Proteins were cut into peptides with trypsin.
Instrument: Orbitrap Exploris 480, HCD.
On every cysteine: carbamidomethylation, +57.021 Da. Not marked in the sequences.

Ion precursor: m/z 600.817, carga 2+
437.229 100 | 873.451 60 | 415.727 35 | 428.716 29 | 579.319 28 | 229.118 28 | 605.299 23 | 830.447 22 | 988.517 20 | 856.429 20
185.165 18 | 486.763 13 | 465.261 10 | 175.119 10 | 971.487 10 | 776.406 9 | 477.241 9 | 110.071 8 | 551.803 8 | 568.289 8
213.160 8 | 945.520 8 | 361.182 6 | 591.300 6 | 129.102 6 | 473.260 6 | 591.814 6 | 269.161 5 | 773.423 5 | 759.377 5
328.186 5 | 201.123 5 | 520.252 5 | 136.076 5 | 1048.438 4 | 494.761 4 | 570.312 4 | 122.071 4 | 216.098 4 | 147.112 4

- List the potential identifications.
  1. LDVPK[Carbamyl]QSSQR [highly likely]

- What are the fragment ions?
  175.119 -> y1, 201.123 -> a2, 216.098 -> internal QS, 229.118 -> b2, 269.161 -> internal PK[Carbamyl], 328.186 -> b3, 428.716 -> y7-NH3 2+, 437.229 -> y7 2+, 477.241 -> y4, 486.763 -> y8 2+, 591.814 -> precursor-H2O 2+, 605.299 -> y5, 759.377 -> y6-NH3, 776.406 -> y6, 856.429 -> y7-NH3, 873.451 -> y7

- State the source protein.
  Actin-related protein 2/3 complex subunit 1B (ARPC1B, O15143), residues 285 to 294.